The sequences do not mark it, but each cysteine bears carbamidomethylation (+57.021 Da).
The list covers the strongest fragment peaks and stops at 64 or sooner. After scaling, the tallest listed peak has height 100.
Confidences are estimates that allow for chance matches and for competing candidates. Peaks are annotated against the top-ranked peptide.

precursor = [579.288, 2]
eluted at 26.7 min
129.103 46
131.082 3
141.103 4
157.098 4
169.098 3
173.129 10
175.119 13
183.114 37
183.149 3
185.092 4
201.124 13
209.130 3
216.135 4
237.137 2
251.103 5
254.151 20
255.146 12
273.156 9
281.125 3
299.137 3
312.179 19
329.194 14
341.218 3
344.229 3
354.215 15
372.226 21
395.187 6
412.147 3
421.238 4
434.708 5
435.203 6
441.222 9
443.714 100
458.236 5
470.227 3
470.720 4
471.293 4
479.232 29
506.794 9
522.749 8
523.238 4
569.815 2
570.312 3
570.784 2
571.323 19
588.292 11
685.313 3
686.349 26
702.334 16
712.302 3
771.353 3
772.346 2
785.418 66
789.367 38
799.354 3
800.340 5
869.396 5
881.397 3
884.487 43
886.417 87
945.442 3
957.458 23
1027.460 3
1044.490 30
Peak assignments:
y1 +R: 175.119
y2 +H: 312.179
y3 +E: 441.222
y4 +F: 588.292
y5 +N: 702.334
y6 +S: 789.367
y6^2+: 395.187
y7 +P: 886.417
y7^2+: 443.714
y8 +A: 957.458
y8^2+: 479.232
y9 +S: 1044.490
y9^2+: 522.749
b2 +IS: 201.124
y5-NH3: 685.313
y6-H2O: 771.353
y6-NH3: 772.346
y7-NH3: 869.396
y7-H2O^2+: 434.708
y7-NH3^2+: 435.203
y8-H2O^2+: 470.227
y8-NH3^2+: 470.720
y9-NH3: 1027.460
b2-H2O: 183.114
b3-H2O: 254.151
a2: 173.129
int. AP-CO: 141.103
int. PS-CO: 157.098
int. AP: 169.098
int. PS: 185.092
int. PSN-H2O: 281.125
int. PSN: 299.137
int. PSNFEH: 712.302
Shortlist:
* ISAPSNFEHR, almost certain
Mods: none; Formula: C50H76N16O16; Calculated monoisotopic mass: 1156.5625 Da; Neutral mass: 1156.561 Da; Stretches of unproven order: none

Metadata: The origin of the sample is Homo sapiens. Peptides were fragmented with HCD.